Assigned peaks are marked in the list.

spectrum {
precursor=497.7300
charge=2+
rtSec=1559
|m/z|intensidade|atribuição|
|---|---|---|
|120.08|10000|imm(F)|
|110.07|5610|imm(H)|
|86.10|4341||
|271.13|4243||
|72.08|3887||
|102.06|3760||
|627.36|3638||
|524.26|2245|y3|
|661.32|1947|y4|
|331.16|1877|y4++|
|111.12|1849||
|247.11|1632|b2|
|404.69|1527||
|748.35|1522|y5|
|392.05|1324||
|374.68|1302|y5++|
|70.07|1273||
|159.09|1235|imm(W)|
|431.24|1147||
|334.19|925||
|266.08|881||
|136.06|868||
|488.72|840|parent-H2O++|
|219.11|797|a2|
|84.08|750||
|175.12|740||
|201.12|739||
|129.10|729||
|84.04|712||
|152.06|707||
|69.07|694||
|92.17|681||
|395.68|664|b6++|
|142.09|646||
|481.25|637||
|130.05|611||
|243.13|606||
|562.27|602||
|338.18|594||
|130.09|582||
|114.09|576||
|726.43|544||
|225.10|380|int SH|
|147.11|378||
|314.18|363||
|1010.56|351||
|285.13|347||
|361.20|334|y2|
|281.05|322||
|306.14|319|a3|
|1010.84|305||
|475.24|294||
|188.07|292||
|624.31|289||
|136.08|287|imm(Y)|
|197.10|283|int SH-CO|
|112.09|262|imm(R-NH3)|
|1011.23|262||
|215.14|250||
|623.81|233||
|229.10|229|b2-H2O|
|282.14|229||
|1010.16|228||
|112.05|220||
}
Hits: {"[Formyl]-AFSHYRW": 0.60}
Measured neutral mass: 993.445 Da

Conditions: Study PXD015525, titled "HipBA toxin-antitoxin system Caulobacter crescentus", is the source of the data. Sample organism: Caulobacter vibrioides NA1000. Conditions of this sample: strain: NA1000; material: cells; genotype: wild type; time: exponential phase; medium: PYE; extract: SCX fraction, IMAC phosphopeptide enrichment. Proteolytic enzyme: trypsin. Mass spectrometer Q Exactive, fragmentation HCD.